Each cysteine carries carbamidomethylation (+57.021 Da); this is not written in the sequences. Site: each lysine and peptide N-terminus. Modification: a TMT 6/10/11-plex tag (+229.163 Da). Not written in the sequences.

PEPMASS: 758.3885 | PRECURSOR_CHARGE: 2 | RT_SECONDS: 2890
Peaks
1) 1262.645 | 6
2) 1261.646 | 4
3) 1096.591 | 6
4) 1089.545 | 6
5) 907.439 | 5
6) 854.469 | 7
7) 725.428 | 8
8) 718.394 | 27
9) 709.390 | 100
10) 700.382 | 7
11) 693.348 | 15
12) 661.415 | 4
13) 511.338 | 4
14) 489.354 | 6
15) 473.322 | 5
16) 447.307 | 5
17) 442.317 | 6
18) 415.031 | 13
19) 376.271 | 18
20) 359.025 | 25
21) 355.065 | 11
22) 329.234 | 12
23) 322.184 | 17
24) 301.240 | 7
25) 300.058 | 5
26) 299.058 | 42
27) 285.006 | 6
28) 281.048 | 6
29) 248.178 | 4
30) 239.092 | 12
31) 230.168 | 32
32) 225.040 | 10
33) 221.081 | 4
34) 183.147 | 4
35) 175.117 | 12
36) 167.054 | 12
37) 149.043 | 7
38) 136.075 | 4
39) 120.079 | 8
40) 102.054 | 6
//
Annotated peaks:
m/z 709.390: precursor-H3PO4^2
m/z 230.168: cleaved tag
m/z 322.184: y2
m/z 693.348: y5
m/z 329.234: b1
m/z 175.117: y1
m/z 725.428: b5-H3PO4
m/z 120.079: imm(F)
m/z 301.240: a1
m/z 854.469: b6-H3PO4
m/z 442.317: b2
m/z 1096.591: b8-H3PO4
m/z 1089.545: y9-H3PO4
m/z 102.054: imm(E)
m/z 907.439: y7
m/z 511.338: b3-H3PO4
Assignment: VIS(+79.97)VDELEFR - firm
Mods: phosphorylation on S3
Explained intensity: 50%
Bonds covered: 6 of 9
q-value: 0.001
Protein's organism: Danio rerio

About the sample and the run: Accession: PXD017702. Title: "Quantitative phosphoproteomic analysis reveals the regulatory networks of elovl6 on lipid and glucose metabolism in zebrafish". The sample was prepared from Danio rerio. Experimental condition: material: liver; extract: IMAC phosphopeptide enrichment; tmt mix: wild type and elovl6 knockout livers. Cleavage enzyme: trypsin. Mass spectrometer: Q Exactive Plus. Fragmentation method: HCD.